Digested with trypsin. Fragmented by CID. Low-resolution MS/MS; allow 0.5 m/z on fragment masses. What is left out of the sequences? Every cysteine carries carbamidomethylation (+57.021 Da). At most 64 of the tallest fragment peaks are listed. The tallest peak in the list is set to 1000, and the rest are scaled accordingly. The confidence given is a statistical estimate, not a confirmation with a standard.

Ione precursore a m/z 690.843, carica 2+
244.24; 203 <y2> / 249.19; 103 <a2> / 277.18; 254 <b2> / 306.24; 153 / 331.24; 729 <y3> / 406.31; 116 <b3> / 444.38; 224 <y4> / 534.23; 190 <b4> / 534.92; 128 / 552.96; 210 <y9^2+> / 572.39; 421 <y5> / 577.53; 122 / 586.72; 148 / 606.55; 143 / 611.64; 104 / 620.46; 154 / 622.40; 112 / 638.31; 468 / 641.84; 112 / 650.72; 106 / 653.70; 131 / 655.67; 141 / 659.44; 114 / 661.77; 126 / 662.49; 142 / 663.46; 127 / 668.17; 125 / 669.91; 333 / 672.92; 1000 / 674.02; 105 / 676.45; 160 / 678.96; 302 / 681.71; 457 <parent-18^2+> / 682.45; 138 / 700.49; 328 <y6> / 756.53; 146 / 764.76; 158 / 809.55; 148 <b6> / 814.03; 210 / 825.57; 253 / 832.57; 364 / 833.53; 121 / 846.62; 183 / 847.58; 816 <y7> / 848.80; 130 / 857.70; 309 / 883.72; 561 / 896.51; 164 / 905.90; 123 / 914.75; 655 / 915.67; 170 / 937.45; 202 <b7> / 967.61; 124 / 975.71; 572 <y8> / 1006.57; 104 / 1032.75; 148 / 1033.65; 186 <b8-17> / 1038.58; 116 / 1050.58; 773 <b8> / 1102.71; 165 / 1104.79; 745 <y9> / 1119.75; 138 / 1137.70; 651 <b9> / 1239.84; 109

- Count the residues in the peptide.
  Peptide length = 11 residues.

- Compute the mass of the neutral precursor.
  Neutral mass: 1379.671 Da; formula: (m/z − 1.00728) × 2.

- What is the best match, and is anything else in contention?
  FEEQFQQLSPK 99%

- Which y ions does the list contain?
  y2, y3, y4, y5, y6, y7, y8 and y9.

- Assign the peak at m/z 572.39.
  Ion: y5. m/z: 572.39. Corresponds to the last 5 residues (QLSPK), charge 1+.

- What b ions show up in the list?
  b2, b3, b4, b6, b7, b8 and b9.

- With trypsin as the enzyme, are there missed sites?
  None were missed.